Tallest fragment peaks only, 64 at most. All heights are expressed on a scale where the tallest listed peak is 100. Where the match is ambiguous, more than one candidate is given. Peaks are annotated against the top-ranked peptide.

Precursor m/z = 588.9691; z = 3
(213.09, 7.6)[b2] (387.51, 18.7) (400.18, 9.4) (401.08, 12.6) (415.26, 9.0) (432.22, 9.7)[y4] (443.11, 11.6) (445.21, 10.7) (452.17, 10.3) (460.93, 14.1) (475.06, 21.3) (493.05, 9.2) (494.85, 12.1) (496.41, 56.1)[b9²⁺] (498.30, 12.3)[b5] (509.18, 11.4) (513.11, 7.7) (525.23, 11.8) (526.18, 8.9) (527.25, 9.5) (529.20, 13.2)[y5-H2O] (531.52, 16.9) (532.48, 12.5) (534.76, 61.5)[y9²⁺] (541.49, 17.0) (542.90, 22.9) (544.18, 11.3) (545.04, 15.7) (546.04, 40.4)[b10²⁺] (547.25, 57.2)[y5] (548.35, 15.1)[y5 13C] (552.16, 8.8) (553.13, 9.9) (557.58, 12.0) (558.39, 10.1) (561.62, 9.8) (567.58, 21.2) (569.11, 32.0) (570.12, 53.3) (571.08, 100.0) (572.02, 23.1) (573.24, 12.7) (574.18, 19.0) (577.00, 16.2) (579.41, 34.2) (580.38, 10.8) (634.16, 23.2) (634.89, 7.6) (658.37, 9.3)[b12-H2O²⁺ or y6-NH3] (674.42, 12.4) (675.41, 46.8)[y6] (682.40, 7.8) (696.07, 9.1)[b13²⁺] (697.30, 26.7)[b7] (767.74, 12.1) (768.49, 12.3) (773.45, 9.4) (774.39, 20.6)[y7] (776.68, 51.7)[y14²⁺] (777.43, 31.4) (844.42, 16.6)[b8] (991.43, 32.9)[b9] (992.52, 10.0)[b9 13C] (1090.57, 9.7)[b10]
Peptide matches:
- IVGDLAQFM(ox)VQN(deam)GLSR, high
Chemical formula: C76H125N21O25S
Calculated monoisotopic mass: 1763.8876 Da
Precursor error: -1.2 ppm
Bonds covered: 9 of 15
Measured neutral mass: 1763.885 Da

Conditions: Organism of origin: Mus musculus. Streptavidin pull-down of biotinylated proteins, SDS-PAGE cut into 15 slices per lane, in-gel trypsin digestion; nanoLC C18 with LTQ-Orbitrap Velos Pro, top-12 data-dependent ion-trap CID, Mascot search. Sample conditions: strain: Neuro2a; material: cells; treatment: biotin; extract: streptavidin pull-down, SDS-PAGE gel slice, in-gel trypsin digest; method: nanoLC C18, LTQ-Orbitrap Velos Pro, data-dependent CID. enzyme=trypsin. Fragment masses are of low resolution, good to about 0.5 m/z.